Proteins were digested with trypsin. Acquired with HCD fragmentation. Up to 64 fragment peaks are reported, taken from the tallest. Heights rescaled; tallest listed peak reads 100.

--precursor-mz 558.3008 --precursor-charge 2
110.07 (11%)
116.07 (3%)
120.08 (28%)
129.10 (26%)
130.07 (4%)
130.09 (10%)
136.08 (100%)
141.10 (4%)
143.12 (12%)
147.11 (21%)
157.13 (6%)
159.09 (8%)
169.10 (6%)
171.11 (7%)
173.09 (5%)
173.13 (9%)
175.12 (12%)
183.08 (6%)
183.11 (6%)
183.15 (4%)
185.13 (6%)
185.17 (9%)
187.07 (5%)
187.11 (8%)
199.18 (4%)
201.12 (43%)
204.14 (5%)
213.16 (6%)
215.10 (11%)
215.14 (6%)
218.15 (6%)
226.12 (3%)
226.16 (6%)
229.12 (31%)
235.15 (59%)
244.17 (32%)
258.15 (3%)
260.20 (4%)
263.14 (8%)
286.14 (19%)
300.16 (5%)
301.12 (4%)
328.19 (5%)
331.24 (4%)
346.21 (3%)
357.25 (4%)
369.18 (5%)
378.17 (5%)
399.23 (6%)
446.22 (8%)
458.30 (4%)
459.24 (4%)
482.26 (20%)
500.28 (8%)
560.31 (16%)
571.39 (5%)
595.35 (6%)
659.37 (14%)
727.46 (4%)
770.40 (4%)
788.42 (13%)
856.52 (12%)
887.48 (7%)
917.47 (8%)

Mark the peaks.
147.11 (y1 +K) | 260.20 (y2 +L) | 331.24 (y3 +A) | 560.31 (y6 +GGD) | 659.37 (y7 +V) | 788.42 (y8 +E) | 887.48 (y9 +V) | 229.12 (b2 +DL) | 328.19 (b3 +V) | 129.10 (y1-H2O) | 130.09 (y1-NH3) | 770.40 (y8-H2O) | 201.12 (a2) | 286.14 (EVG internal) | 300.16 (DAL internal) | 301.12 (GGDA internal)

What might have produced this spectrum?
DLVEVGGDALK [99%]

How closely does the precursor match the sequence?
0.0 ppm, based on a calculated m/z of 558.3008.

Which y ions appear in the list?
y1, y2, y3, y6, y7, y8 and y9.

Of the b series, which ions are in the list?
b2 and b3.